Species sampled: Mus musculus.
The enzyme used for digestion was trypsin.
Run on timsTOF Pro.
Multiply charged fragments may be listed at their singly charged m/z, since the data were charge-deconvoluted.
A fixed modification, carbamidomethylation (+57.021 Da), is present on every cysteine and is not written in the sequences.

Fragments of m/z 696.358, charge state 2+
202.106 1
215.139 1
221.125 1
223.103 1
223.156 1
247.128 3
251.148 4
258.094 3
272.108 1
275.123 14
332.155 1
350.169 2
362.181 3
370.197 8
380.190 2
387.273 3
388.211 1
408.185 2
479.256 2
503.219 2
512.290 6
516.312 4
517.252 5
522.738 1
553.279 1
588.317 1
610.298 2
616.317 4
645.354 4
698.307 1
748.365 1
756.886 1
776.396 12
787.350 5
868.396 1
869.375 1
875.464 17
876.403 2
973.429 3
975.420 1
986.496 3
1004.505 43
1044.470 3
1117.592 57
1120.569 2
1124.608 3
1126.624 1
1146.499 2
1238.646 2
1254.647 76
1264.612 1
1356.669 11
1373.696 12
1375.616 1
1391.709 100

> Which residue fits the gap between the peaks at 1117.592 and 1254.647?
The gap equals 137.055 and corresponds to histidine (H), which has a residue mass of 137.059.

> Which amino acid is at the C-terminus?
Arginine (R).

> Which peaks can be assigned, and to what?
387.273 = y3 +LVR | 516.312 = y4 +E | 645.354 = y5 +E | 776.396 = y6 +M | 875.464 = y7 +V | 1004.505 = y8 +E | 1117.592 = y9 +L | 1254.647 = y10 +H | 275.123 = b2 +HH | 388.211 = b3 +L | 517.252 = b4 +E | 616.317 = b5 +V | 876.403 = b7 +ME | 503.219 = b8²⁺ +E | 380.190 = y6-NH3²⁺ | 986.496 = y8-H2O | 370.197 = b3-H2O | 247.128 = a2 | 1391.709 = precursor | 223.156 = int. HL-CO | 251.148 = int. HL

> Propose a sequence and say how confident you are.
* HHLEVMEELVR, 99%

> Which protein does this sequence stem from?
Beta-glucuronidase (Gusb, P12265), residues 421 to 431.

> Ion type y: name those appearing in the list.
y3, y4, y5, y6, y7, y8, y9 and y10.